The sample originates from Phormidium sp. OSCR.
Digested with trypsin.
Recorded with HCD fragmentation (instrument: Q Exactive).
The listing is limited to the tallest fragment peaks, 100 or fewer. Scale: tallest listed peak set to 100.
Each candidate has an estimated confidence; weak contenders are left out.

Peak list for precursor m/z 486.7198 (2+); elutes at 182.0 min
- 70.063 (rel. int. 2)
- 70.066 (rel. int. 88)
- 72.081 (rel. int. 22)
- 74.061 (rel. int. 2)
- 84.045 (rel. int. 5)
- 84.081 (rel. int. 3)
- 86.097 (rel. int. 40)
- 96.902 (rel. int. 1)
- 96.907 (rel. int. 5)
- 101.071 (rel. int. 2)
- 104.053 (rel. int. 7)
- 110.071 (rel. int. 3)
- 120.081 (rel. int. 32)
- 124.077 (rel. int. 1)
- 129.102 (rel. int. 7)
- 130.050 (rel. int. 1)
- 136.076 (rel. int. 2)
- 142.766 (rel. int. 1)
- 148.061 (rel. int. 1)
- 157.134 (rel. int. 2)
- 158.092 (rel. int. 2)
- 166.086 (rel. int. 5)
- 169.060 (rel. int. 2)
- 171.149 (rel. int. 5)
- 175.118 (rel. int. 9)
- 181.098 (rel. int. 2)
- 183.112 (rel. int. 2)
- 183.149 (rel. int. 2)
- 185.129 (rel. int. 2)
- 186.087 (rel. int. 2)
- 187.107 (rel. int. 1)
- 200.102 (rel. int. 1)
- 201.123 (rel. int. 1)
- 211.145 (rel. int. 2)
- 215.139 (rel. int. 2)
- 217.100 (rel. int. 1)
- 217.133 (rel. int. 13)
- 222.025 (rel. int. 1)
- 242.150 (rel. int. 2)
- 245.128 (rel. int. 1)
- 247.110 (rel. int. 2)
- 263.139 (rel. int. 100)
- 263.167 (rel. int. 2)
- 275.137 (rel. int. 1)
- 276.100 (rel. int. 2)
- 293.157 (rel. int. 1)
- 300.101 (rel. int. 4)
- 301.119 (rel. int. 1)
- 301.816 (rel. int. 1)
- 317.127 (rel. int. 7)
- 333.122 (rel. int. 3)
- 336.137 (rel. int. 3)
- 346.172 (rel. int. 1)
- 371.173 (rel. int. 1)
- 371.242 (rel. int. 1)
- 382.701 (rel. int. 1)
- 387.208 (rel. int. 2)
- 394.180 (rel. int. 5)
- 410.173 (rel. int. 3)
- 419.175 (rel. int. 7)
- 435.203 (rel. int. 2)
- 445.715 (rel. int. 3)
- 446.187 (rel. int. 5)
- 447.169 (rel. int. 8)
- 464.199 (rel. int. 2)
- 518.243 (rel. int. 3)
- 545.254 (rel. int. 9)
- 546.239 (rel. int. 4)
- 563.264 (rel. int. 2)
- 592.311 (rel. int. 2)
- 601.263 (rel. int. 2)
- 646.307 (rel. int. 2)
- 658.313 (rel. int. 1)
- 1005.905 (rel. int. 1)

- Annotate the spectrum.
  70.066 -> P immonium, 72.081 -> V immonium, 84.045 -> Q-NH3 immonium, 101.071 -> a1, 104.053 -> M immonium, 120.081 -> F immonium, 158.092 -> a2, 166.086 -> y1, 169.060 -> b2-NH3, 186.087 -> b2, 245.128 -> y2-H2O, 247.110 -> int(VM[Oxidation]), 263.139 -> y2, 300.101 -> b3-NH3, 317.127 -> b3, 336.137 -> int(GMF), 394.180 -> int(FVM[Oxidation]), 410.173 -> y3, 435.203 -> int(GMFV), 446.187 -> b4-H2O, 447.169 -> b4-NH3, 464.199 -> b4, 545.254 -> b5-H2O, 546.239 -> b5-NH3, 563.264 -> b5, 592.311 -> y5-CH4SO

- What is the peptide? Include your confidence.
  QGMFVM[Oxidation]PF
Certainty: near certain